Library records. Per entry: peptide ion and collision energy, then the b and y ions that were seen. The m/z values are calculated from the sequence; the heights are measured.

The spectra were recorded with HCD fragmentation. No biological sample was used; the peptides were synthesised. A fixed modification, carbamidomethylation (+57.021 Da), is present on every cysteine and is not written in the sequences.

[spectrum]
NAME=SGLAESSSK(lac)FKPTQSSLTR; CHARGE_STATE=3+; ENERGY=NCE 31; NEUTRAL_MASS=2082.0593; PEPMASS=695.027
m/z, Height, assignment
913.468, 100, y16++
813.428, 94, y14++
889.474, 87, y8+
258.145, 78, b3+
175.119, 63, y1+
877.950, 50, y15++
726.396, 32, y12++
769.912, 27, y13++
276.167, 22, y2+
904.457, 20, b17++
458.225, 12, b5+
445.241, 12, y8++
329.182, 11, b4+
1017.569, 9, y9+
145.061, 9, b2+
509.288, 8, y9++
582.822, 8, y10++
1164.637, 8, y10+
691.373, 5, y6+
792.421, 4, y7+
563.315, 4, y5+
646.330, 4, b12++
476.283, 3, y4+
389.251, 2, y3+

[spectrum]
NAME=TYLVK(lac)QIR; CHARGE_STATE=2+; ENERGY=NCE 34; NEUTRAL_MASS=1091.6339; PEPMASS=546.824
m/z, Height, assignment
828.530, 100, y6+
715.446, 69, y5+
616.378, 52, y4+
265.118, 44, b2+
175.119, 31, y1+
416.262, 19, y3+
378.202, 10, b3+
358.227, 5, y5++
288.203, 5, y2+
991.594, 5, y7+
414.769, 3, y6++
339.197, 2, b5++
477.271, 1, b4+
308.692, 1, y4++

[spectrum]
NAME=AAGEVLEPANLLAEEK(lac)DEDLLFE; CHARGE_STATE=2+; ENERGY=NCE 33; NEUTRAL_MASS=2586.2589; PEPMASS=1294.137
m/z, Height, assignment
670.341, 100, b7+
428.214, 70, b5+
295.129, 70, y2+
329.146, 69, b4+
838.430, 62, b9+
541.298, 48, b6+
1065.557, 36, b11+

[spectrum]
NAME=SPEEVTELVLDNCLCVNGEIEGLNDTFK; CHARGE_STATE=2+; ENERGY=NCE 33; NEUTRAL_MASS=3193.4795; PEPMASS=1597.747
m/z, Height, assignment
794.404, 100, y7+
923.447, 69, y8+
443.177, 67, b4+
542.246, 63, b5+

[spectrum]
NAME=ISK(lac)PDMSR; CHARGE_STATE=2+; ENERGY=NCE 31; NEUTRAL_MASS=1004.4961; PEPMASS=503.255
m/z, Height, assignment
605.271, 100, y5+
892.419, 27, y7+
175.119, 18, y1+
403.197, 18, y6++
393.191, 15, y3+
805.387, 15, y6+
201.123, 11, b2+
401.239, 7, b3+
303.139, 6, y5++
508.218, 4, y4+
262.151, 3, y2+
446.713, 2, y7++

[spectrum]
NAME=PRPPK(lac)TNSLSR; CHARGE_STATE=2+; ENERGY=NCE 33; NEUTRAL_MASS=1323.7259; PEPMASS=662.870
m/z, Height, assignment
1071.579, 100, y9+
254.161, 69, b2+
536.293, 42, y9++
175.119, 13, y1+
1063.589, 6, b9+
974.527, 5, y8+
475.756, 4, b8++
487.767, 3, y8++
1150.621, 3, b10+
576.310, 3, y5+
863.473, 3, b7+
262.151, 2, y2+

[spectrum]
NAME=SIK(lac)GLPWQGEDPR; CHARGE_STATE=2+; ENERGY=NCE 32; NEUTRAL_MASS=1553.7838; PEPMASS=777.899
m/z, Height, assignment
272.172, 100, y2+
984.453, 50, y8+
458.261, 15, b4+
1154.559, 14, y10+
401.239, 12, b3+
175.119, 7, y1+
201.123, 6, b2+
571.345, 4, b5+
573.263, 4, y5+
1097.537, 3, y9+
1354.675, 3, y11+
492.730, 3, y8++
701.321, 2, y6+
887.401, 2, y7+
387.199, 2, y3+
677.841, 1, y11++
516.241, 1, y4+
444.204, 1, y7++
982.536, 1, b8+
642.317, 1, b11++
668.398, 1, b6+
734.383, 1, y12++

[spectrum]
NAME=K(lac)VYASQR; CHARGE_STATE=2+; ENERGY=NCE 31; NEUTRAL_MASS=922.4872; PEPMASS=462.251
m/z, Height, assignment
624.310, 100, y5+
461.247, 23, y4+
723.378, 23, y6+
300.192, 19, b2+
390.210, 11, y3+
175.119, 8, y1+
463.255, 6, b3+
303.178, 2, y2+
312.659, 1, y5++
534.292, 1, b4+
621.324, 1, b5+
362.193, 1, y6++
375.195, 1, b6++

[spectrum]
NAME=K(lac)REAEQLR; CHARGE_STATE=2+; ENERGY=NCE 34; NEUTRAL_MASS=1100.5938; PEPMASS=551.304
m/z, Height, assignment
175.119, 100, y1+
416.262, 27, y3+
545.304, 18, y4+
745.384, 16, y6+
288.203, 10, y2+
616.341, 7, y5+